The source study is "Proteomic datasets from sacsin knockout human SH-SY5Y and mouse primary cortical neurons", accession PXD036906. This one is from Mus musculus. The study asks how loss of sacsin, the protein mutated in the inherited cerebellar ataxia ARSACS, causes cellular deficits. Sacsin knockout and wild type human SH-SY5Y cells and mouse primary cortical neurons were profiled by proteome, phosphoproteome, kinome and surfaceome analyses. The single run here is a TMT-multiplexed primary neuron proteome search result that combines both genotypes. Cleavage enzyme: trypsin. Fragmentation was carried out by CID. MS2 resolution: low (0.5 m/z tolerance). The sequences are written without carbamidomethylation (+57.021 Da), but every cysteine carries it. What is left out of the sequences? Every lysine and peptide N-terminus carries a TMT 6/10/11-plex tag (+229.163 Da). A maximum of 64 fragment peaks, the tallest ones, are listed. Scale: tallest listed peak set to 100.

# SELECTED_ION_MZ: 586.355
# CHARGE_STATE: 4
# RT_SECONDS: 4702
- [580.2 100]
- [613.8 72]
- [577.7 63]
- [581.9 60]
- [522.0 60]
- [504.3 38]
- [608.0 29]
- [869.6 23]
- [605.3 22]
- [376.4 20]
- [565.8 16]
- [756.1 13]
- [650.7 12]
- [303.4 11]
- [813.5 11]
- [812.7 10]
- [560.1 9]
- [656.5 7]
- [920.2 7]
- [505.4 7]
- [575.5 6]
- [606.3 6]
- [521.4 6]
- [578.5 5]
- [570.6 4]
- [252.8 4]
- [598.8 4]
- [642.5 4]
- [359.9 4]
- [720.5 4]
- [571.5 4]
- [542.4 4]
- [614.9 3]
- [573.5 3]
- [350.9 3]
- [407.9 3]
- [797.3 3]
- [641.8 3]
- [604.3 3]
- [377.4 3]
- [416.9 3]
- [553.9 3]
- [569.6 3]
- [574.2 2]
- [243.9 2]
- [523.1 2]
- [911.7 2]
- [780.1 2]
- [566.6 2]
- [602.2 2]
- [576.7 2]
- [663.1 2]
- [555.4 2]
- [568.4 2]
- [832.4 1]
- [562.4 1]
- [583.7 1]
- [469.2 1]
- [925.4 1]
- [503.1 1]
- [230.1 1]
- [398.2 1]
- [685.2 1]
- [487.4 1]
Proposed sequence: LTAGLKPGQDANLTQK
Certainty: very strong
Calculated monoisotopic mass: 2341.3938 Da
Share of listed intensity explained: 42%
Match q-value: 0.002
Stretches of unproven order: L1-K6, P7-G8, Q9-D10
Peak labels: y1 376.4, y2 504.3, y3 605.3, y3(2+) 303.4, y10(2+) 650.7, b6(2+) 522.0, b8(2+) 598.8, b10(2+) 720.5, b11(2+) 756.1, b12(2+) 812.7, b13(2+) 869.6, b14(2+) 920.2, precursor-H2O(4+) 581.9, y1 iso1 377.4, y2 iso1 505.4, y3 iso1 606.3